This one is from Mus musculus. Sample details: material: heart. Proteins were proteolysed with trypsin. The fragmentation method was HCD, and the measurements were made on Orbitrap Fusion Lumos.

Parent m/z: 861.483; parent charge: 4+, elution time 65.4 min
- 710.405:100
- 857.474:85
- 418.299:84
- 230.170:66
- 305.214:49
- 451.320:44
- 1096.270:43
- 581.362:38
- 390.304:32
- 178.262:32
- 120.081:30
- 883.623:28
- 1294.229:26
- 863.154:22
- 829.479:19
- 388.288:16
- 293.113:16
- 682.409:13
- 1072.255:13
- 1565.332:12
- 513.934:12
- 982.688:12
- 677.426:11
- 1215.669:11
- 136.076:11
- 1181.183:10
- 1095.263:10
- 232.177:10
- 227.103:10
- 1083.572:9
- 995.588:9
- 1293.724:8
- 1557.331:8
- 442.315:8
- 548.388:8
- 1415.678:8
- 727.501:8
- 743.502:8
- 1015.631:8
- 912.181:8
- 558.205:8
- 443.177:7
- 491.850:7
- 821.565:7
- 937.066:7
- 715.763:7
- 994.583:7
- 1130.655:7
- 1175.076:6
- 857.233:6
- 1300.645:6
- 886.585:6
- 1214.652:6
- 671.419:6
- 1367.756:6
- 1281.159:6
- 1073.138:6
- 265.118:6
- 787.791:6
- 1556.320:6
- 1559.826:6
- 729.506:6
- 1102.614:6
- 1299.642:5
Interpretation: (tmtpro)-IYEFPETDDEEENK(tmtpro)LVK(tmtpro)K(tmtpro) (high, 99%)
Modifications: a TMTpro tag on the N-terminus, a TMTpro tag on K14, a TMTpro tag on K17 and a TMTpro tag on K18; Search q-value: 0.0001; Source protein: Septin-7 (Septin7, O55131); Position in protein: 221-238
What each peak is: [(710.405, "b3"), (857.474, "b4"), (418.299, "b1"), (305.214, "intact tag"), (451.320, "y1"), (581.362, "b2"), (390.304, "a1"), (120.081, "F immonium"), (883.623, "y2"), (829.479, "a4"), (293.113, "int. YE"), (682.409, "a3"), (982.688, "y3"), (136.076, "Y immonium"), (227.103, "int. PE"), (1083.572, "b6"), (1293.724, "y14++"), (442.315, "y2++"), (548.388, "y4++"), (558.205, "int. PETDD"), (443.177, "int. PETD"), (491.850, "y3++"), (821.565, "y6++"), (857.233, "prec-NH3++++"), (1300.645, "b8 13C"), (265.118, "int. YE-CO"), (1299.642, "b8")]